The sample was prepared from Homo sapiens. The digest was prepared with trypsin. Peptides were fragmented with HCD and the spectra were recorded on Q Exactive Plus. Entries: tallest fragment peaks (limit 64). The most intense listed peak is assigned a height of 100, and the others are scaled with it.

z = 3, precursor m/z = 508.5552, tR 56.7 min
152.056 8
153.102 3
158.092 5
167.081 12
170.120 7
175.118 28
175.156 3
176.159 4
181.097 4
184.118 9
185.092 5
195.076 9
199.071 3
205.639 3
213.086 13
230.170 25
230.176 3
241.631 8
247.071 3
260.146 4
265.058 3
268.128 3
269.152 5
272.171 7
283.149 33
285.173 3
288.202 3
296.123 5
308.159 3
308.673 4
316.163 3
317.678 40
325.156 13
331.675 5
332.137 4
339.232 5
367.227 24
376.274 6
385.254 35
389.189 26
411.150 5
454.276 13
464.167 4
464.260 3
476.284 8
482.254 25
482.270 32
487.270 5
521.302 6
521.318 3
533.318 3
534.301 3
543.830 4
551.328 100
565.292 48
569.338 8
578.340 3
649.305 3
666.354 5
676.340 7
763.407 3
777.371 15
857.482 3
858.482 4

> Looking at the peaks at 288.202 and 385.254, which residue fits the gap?
gap=97.052; residue=proline (P); residue mass=97.053

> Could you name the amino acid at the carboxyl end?
R, arginine.

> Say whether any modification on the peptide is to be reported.
Yes, report a TMT 6/10/11-plex tag on the N-terminus, phosphorylation on T3 and phosphorylation on S7.

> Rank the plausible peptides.
  (+229.16)-HDT(+79.97)PDPS(+79.97)PLR (very strong)

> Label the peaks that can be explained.
m/z 551.328: y5-H3PO4
m/z 565.292: b3-H3PO4
m/z 385.254: y3
m/z 283.149: b3-H3PO4^2
m/z 175.118: y1
m/z 389.189: b5-H3PO4^2
m/z 482.254: b2
m/z 230.170: whole tag
m/z 367.227: b1
m/z 777.371: b5-H3PO4
m/z 325.156: y5^2
m/z 213.086: internal-PD
m/z 454.276: y4-H3PO4
m/z 184.118: b1^2
m/z 241.631: b2^2
m/z 185.092: internal-PD-CO
m/z 158.092: y1-NH3
m/z 331.675: b4-H3PO4^2
m/z 666.354: y6-H3PO4
m/z 339.232: a1
m/z 332.137: b3^2
m/z 265.058: internal-PS(+79.97)
m/z 649.305: y5
m/z 288.202: y2
m/z 763.407: y7-H3PO4

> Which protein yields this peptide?
BUD13 homolog (BUD13, Q9BRD0), residues 157 to 166.